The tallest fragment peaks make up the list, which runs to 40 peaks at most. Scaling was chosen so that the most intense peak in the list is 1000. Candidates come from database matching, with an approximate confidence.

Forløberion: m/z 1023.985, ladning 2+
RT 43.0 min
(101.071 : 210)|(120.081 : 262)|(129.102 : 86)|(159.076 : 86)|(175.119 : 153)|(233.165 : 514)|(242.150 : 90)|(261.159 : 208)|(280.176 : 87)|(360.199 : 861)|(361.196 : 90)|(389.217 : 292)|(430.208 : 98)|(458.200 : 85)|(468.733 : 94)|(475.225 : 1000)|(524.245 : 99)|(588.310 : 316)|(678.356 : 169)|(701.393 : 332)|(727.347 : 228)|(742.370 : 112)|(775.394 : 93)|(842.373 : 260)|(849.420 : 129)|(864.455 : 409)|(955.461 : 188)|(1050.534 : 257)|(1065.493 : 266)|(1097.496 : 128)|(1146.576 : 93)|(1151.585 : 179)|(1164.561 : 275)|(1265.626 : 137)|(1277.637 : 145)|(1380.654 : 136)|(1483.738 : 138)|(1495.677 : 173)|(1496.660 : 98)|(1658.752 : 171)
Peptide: FIQYDDNTWYLIN[Deamidated]GQR, very high
Chemical formula: C94H131N23O29; Measured neutral mass: 2045.955 Da; Residues the ladder does not order: F1-I2, G14-Q15
Explained peaks: 101.071 imm. Q, 120.081 imm. F, 175.119 y1, 233.165 a2, 242.150 internal-IQ, 261.159 b2, 360.199 y3, 389.217 b3, 458.200 y4-NH3, 475.225 y4, 588.310 y5, 701.393 y6, 864.455 y7, 1050.534 y8, 1151.585 y9, 1265.626 y10, 1380.654 y11, 1495.677 y12, 1658.752 y13

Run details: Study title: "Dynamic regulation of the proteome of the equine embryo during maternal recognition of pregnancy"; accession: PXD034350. Origin (species): Equus caballus. Embryo samples concentrated on 10K Amicon filters, short SDS-PAGE, in-gel reduction, alkylation, LysC and trypsin digestion; nano-LC on a 50 cm C18 EasySpray column coupled to a Q Exactive HF-X, data-dependent acquisition, MaxQuant analysis. Recorded for this sample: material: embryo (conceptus). The enzyme used for digestion was trypsin. Acquired with HCD fragmentation.